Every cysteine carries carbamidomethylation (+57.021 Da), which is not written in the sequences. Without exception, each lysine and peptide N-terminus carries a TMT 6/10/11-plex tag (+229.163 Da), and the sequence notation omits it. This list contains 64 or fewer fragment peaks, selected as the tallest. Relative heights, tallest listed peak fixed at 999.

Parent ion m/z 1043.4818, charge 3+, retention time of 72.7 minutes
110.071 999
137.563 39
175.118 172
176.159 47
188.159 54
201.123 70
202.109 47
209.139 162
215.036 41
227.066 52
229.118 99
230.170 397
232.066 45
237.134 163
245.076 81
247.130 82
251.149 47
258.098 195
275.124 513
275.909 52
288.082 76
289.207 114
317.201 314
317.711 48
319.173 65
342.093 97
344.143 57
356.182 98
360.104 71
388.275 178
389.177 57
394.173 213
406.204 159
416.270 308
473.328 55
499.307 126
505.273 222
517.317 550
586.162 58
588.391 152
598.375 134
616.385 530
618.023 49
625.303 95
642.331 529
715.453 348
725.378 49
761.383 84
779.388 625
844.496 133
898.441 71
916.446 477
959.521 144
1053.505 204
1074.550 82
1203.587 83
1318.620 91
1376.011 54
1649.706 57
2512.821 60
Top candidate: SVTVVEDDEDEDGDDLLHHHHVSGSR
Confidence in the match: 99%
Competing matches: n/a
Mods: only the fixed ones | Elemental formula: C126[13C]4H199N38[15N]O51 | Monoisotopic mass: 3127.4282 Da | Mass error: -1.5 ppm | Matched intensity: 88% | Cleavages seen: 18 of 25 | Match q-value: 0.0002 | Residues whose order the peaks leave open: E11-L17, G24-S25
Annotated peaks: 110.071 imm H, 175.118 y1, 201.123 int(VT), 209.139 int(HV-CO), 227.066 int(ED-H2O), 229.118 int(VE), 230.170 tag ion, 237.134 int(HV), 245.076 int(ED), 247.130 int(HH-CO), 251.149 int(LH), 275.124 int(HH), 288.082 int(DGD), 289.207 a1, 317.201 b1, 319.173 y3, 342.093 int(EDD-H2O), 344.143 int(VED), 360.104 int(EDD), 388.275 a2, 389.177 y4-NH3, 406.204 y4, 416.270 b2, 499.307 b3-H2O, 505.273 y5, 517.317 b3, 588.391 a4, 598.375 b4-H2O, 616.385 b4, 625.303 y6-NH3, 642.331 y6, 715.453 b5, 761.383 y7-H2O, 779.388 y7, 844.496 b6, 898.441 y8-H2O, 916.446 y8, 959.521 b7, 1053.505 y9, 1074.550 b8, 1203.587 b9, 1318.620 b10

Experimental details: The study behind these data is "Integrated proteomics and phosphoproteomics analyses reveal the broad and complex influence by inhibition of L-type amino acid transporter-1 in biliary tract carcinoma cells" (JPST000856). In terms of species, the sample is from Homo sapiens. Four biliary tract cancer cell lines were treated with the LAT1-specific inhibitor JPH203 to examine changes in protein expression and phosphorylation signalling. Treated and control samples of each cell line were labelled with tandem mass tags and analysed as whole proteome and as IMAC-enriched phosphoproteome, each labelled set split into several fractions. Proteolysis was carried out with trypsin. MS instrument: Q Exactive.